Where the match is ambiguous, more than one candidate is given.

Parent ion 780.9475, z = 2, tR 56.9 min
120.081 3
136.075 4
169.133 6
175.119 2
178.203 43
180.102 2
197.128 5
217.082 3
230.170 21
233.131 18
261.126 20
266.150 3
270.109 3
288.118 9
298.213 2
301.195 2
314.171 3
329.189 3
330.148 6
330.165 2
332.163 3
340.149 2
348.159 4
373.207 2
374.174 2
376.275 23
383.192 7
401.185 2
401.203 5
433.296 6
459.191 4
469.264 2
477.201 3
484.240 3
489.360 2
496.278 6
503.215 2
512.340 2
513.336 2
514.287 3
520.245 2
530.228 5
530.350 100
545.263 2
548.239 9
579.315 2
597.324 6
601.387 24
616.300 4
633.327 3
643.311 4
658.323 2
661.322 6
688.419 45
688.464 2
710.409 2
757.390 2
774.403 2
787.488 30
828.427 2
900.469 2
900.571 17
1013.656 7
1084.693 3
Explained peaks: y1 (376.275); y2 (433.296); y3 (530.350); y4 (601.387); y5 (688.419); y6 (787.488); y7 (900.571); y8 (1013.656); y9 (1084.693); b2 (261.126); b3 (348.159); b4 (477.201); b5 (548.239); b6 (661.322); b7 (774.403); y3-H2O (512.340); b2-CH4SO (197.128); b3-H2O (330.148); b4-H2O (459.191); b5-CH4SO (484.240); b5-H2O (530.228); b6-CH4SO (597.324); b6-H2O (643.311); b7-CH4SO (710.409); a2 (233.131); a5 (520.245); a6 (633.327); int(SE) (217.082); int(SEA-H2O) (270.109); int(SEA) (288.118); int(ALL) (298.213); int(EAL) (314.171); int(LSE) (330.165); int(LSEA) (401.203); tag ion (230.170)
Call: M[+15.9949]LSEALLVSAPGK[+229.1629]
Match confidence: 99%
Other possibilities: -
Molecular formula: C66[13C]4H122N15[15N]O21S
Mass error: +0.6 ppm
Matched intensity: 77%
Bonds covered: 11 of 12
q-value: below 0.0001
Source protein: Mevalonate kinase (Mvk, Q9R008)
Observed mass: 1559.880 Da

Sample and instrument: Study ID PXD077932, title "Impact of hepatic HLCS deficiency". The sample material stems from Mus musculus. The sample: run type: fraction series; material: liver; genotype: Hlcs floxed; time: 24 h fasted; tmt mix: eGFP-injected control and iCre-injected Hlcs liver knockout; fraction: 13. Proteolysis: trypsin. How were the spectra acquired? On Orbitrap Fusion Lumos, using HCD.